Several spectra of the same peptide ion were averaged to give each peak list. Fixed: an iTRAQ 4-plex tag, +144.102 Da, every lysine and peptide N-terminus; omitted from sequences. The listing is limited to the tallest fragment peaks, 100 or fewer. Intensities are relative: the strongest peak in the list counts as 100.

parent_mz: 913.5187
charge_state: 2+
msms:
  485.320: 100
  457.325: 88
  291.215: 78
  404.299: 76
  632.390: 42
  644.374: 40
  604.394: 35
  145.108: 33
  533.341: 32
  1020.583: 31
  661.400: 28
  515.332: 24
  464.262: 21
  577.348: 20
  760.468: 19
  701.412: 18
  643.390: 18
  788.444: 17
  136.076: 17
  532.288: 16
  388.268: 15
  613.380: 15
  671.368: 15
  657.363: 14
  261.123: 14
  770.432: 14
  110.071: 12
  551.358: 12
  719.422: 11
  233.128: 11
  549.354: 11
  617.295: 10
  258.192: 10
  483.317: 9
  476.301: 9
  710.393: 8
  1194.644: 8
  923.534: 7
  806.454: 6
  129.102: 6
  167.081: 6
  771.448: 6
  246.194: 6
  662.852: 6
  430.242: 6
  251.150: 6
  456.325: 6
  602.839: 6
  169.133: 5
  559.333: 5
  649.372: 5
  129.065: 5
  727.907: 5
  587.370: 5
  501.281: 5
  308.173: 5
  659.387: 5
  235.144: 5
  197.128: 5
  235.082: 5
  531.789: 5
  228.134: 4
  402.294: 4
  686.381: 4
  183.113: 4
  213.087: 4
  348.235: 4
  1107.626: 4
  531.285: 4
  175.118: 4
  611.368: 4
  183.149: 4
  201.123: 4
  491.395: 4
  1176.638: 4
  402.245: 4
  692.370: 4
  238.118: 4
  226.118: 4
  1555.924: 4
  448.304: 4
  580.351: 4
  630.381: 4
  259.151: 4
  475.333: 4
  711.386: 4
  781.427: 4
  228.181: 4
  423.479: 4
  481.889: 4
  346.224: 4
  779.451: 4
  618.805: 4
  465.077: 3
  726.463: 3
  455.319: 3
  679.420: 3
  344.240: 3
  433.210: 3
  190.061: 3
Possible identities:
1) LNLFSSPYVQELK (99%)
Modified residues: only the fixed ones | Chemical formula: C80[13C]6H136N18[15N]2O23
Interpreted peaks:
  485.320 b3
  457.325 a3
  291.215 y1
  404.299 y2
  632.390 b4
  644.374 y4-NH3
  604.394 a4
  145.108 intact tag
  533.341 y3
  1020.583 y7
  661.400 y4
  515.332 y3-H2O
  760.468 y5
  701.412 b5-H2O
  643.390 y4-H2O
  788.444 b6-H2O
  136.076 imm Y
  671.368 y10 2+
  261.123 int(PY)
  719.422 b5
  233.128 int(PY-CO)
  617.295 int(PYVQE)
  258.192 b1
  1194.644 y9
  923.534 y6
  806.454 b6
  662.852 y10-NH3 2+
  727.907 y11 2+
  228.134 int(NL)
  1107.626 y8
  1176.638 y9-H2O
  344.240 a2

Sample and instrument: Species of origin: Plasmodium falciparum. Peptide fragmentation: HCD.